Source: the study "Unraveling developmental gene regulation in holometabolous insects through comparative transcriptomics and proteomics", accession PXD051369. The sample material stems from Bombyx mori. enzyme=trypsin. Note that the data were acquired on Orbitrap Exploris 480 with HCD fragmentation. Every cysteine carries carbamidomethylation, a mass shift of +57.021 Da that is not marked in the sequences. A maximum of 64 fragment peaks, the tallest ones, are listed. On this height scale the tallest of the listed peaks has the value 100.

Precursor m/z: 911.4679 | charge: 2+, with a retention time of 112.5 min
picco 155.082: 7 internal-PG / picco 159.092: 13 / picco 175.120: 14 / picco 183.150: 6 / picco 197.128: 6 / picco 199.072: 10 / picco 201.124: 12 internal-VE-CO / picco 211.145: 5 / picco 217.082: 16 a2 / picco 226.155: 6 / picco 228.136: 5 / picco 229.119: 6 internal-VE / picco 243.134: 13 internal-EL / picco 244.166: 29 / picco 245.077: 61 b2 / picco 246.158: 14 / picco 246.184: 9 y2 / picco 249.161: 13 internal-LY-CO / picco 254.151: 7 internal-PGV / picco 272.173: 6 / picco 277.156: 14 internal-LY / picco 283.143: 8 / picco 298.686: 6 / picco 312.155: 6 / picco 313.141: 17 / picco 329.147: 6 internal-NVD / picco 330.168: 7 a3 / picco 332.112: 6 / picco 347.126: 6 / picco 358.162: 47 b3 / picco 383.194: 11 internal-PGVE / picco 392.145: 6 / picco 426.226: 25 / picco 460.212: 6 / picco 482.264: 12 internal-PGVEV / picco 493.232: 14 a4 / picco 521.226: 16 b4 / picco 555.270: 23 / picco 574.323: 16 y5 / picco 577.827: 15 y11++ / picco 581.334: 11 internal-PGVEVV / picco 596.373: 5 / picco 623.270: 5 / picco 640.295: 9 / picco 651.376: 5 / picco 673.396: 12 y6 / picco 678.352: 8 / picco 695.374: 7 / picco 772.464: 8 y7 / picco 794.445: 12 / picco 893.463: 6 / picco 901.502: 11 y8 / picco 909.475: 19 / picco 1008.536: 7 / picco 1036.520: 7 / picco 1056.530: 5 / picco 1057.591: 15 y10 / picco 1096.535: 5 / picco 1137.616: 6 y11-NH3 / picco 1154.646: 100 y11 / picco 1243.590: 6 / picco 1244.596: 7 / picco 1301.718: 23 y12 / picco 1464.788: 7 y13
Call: N[Deamidated]ELYFPGVEVVNVDVK (prob. 98%)
Elemental formula: C84H128N18O27
Share of listed intensity explained: 59%
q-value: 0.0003
Protein match: Arylphorin subunit alpha (A0A8R2C8Y4)
Protein positions: 433-448
Order taken from the database: N1-E2, G7-V8, N12-D14, V15-K16